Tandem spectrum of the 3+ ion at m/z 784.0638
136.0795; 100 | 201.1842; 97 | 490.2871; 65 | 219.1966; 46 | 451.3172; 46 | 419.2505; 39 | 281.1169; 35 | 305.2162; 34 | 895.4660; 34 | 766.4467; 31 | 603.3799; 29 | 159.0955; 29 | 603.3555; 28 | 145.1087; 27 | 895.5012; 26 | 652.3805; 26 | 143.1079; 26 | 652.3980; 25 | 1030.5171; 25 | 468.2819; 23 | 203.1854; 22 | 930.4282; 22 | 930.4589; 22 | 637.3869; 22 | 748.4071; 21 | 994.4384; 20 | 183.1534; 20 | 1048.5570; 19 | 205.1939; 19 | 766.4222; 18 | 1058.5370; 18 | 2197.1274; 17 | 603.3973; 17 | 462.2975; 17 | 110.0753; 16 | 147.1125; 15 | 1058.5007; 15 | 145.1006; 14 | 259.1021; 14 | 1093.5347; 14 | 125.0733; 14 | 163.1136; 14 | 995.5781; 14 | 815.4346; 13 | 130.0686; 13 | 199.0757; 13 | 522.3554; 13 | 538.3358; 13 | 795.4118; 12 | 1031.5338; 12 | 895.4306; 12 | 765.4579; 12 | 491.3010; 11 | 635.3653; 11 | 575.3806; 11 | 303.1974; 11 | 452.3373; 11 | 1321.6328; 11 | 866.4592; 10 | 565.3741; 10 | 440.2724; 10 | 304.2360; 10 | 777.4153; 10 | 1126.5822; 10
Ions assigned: y(1)+ +K[iTRAQ8plex] at 451.3172 | y(3)+ +SN at 652.3980 | b(1)+ +[iTRAQ8plex]-N at 419.2505 | b(2)+ +A at 490.2871 | b(3)+ +I at 603.3799 | b(4)+ +Y at 766.4467 | b(5)+ +E at 895.4660 | b(6)+ +Y at 1058.5370 | y(3)-NH3+ at 635.3653 | a(2)+ at 462.2975 | a(3)+ at 575.3806
Candidate peptides:
#1 [iTRAQ8plex]-NAIYEYFDTNYSNK[iTRAQ8plex] (0.99)
Modifications: an iTRAQ 8-plex tag on the N-terminus and an iTRAQ 8-plex tag on K14
Monoisotopic mass: 2349.1739 Da
Bonds covered: 8 of 13
Organism: Arachis hypogaea
Order not shown by the fragments: F7-Y11, S12-N13

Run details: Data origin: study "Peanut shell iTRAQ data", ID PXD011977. The sample was taken from Arachis hypogaea. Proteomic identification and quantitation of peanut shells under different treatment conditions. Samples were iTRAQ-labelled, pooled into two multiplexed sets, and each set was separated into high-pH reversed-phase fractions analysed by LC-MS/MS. Sample conditions: run type: fraction series; material: shell; extract: high-pH reversed-phase peptide fraction; itraq channels: mixed treatment conditions. Digestion protease: trypsin. Spectrometer: TripleTOF 5600.